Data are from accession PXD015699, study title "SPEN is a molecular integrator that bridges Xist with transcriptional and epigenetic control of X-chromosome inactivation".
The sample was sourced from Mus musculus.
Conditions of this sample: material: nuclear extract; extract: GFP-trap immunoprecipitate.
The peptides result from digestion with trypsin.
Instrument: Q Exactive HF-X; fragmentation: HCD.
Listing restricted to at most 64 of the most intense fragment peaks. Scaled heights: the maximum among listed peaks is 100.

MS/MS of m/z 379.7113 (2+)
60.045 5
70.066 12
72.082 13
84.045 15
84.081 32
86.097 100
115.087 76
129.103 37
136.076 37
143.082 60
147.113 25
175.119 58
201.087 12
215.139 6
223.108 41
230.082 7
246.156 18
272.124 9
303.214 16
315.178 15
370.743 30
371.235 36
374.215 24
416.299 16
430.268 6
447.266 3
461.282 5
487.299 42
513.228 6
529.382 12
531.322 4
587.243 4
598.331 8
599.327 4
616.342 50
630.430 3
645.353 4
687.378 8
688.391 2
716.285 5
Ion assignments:
175.12	y1 +R
246.16	y2 +A
374.22	y3 +Q
487.30	y4 +L
616.34	y5 +E
687.38	y6 +A
143.08	b2 +AA
272.12	b3 +E
598.33	y5-18
115.09	a2
201.09	int(AE)
84.05	imm E-18
86.10	imm L/I
Best match: AAELQAR 99%
Modified residues: none
Chemical formula: C31H55N11O11
Bond coverage: 6 of 6
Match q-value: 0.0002
Source protein: U4/U6 small nuclear ribonucleoprotein Prp3 (Prpf3, Q922U1)
Position in protein: 206-212
Organism: Mus musculus
Stretches of unproven order: none